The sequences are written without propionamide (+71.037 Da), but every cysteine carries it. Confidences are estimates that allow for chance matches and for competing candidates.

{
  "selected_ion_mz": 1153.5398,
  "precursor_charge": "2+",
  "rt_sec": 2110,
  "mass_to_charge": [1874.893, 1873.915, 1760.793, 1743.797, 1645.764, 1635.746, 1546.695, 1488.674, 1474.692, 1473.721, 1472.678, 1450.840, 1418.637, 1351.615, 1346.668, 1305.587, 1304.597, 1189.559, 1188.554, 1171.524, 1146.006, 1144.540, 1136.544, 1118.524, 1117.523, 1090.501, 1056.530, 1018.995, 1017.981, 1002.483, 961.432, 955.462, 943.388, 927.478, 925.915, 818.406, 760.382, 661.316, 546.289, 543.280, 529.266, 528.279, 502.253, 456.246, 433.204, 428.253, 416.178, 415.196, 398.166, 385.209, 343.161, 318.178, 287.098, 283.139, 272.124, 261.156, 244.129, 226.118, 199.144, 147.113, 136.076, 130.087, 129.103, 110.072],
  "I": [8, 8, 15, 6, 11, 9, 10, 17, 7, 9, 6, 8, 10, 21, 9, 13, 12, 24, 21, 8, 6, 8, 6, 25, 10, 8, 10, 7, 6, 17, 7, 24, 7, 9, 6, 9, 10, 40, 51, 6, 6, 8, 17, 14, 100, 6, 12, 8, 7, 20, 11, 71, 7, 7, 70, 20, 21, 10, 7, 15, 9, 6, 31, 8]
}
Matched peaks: [(433.204, "y4"), (318.178, "y3"), (272.124, "b3"), (546.289, "y5"), (661.316, "y6"), (129.103, "y1-H2O"), (1118.524, "b10"), (955.462, "b9"), (1189.559, "b11"), (1188.554, "y11"), (244.129, "a3"), (1351.615, "y12"), (385.209, "b4"), (261.156, "y2"), (1002.483, "y9"), (1488.674, "y13"), (1760.793, "b16"), (147.113, "y1"), (456.246, "b5"), (1304.597, "b12"), (416.178, "y4-NH3"), (343.161, "int. QVD"), (1645.764, "b15"), (1418.637, "b13"), (1546.695, "b14"), (760.382, "y7"), (1117.523, "y10"), (818.406, "b8"), (136.076, "Y immonium"), (1635.746, "y14"), (110.072, "H immonium"), (1144.540, "precursor-H2O^2+"), (1171.524, "y11-NH3"), (415.196, "y4-H2O"), (961.432, "y17^2+"), (287.098, "int. N(+0.98)GN"), (543.280, "b6"), (529.266, "y5-NH3"), (130.087, "y1-NH3"), (428.253, "a5"), (1017.981, "y18^2+"), (925.915, "y16^2+")]
Likeliest peptide: DGVIASQFHYADNQVDLN(+0.98)GNK [very strong, 99%]
Mods: deamidation on N18
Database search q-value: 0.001

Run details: The peptides result from digestion with trypsin. Source instrument: Q Exactive.